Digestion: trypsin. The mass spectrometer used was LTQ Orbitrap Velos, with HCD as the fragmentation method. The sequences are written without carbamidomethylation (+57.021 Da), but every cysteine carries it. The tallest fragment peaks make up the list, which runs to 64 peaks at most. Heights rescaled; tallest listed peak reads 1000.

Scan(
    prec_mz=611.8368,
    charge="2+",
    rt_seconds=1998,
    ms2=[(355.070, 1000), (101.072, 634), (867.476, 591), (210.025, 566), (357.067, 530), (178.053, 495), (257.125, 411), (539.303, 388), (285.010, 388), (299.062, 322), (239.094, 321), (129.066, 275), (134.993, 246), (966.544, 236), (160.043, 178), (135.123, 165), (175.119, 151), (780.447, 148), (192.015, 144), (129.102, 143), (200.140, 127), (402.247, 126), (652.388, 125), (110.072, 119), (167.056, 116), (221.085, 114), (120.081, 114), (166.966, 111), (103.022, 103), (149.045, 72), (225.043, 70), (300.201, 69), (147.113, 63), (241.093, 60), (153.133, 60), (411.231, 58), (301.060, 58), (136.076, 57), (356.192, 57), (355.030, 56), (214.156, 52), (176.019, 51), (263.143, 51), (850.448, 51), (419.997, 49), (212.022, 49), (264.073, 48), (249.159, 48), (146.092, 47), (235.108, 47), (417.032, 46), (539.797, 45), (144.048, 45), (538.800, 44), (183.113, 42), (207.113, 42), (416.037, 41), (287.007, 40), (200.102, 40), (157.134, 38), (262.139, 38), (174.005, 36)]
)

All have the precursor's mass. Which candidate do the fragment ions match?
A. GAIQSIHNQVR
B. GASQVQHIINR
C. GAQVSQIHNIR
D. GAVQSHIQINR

Best fit: C
Matching the b and y ions to the spectrum gives 3 for A, 5 for B, 10 for C and 6 for D.

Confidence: confident, 99%
Ions assigned: 175.119 [y1+]; 402.247 [y3+]; 539.303 [y4+]; 652.388 [y5+]; 780.447 [y6+]; 867.476 [y7+]; 966.544 [y8+]; 129.066 [b2+]; 257.125 [b3+]; 356.192 [b4+]; 850.448 [y7-NH3+]; 538.800 [y9-H2O++]; 101.072 [a2+]; 110.072 [imm(H)]